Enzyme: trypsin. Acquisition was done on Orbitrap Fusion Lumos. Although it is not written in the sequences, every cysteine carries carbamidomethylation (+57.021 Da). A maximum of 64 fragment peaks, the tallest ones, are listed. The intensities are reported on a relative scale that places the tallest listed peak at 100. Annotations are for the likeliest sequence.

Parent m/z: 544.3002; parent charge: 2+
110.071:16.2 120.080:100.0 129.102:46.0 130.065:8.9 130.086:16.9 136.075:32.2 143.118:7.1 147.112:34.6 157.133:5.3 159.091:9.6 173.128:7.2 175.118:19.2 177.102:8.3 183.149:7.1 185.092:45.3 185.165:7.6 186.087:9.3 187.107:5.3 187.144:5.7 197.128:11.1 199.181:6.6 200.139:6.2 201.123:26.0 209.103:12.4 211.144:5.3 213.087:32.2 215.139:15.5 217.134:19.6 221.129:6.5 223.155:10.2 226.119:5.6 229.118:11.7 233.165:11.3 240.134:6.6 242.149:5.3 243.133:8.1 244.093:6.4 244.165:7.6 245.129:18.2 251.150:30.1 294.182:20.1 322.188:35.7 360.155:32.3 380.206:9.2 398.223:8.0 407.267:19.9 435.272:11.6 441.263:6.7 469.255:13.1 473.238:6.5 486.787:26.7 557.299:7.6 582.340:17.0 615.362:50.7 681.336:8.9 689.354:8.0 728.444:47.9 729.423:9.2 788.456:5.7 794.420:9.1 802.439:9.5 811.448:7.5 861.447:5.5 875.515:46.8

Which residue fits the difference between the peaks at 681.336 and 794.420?
The separation is 113.084, consistent with leucine or isoleucine (L/I) at residue mass 113.084.

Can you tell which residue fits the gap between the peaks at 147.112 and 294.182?
Gap: 147.070 | Match: phenylalanine (F) | Residue mass: 147.068

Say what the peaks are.
147.112 is y1 +K; 294.182 is y2 +F; 407.267 is y3 +L; 615.362 is y5 +AH; 728.444 is y6 +I; 875.515 is y7 +F; 486.787 is y8++ +P; 213.087 is b2 +DP; 360.155 is b3 +F; 473.238 is b4 +I; 681.336 is b6 +AH; 794.420 is b7 +L; 129.102 is y1-H2O; 130.086 is y1-NH3; 185.092 is a2; 209.103 is internal AH; 217.134 is internal PF-CO; 223.155 is internal HL-CO; 245.129 is internal PF; 251.150 is internal HL; 322.188 is internal IAH; 435.272 is internal IAHL; 469.255 is internal FIAH; 110.071 is imm(H); 120.080 is imm(F)

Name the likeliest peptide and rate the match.
DPFIAHLFK, probability 0.99

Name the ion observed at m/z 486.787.
At m/z 486.787 the ion is y8++, which denotes the last 8 residues (PFIAHLFK), charge 2+.

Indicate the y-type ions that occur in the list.
y1, y2, y3, y5, y6, y7 and y8.

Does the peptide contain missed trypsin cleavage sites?
None were missed.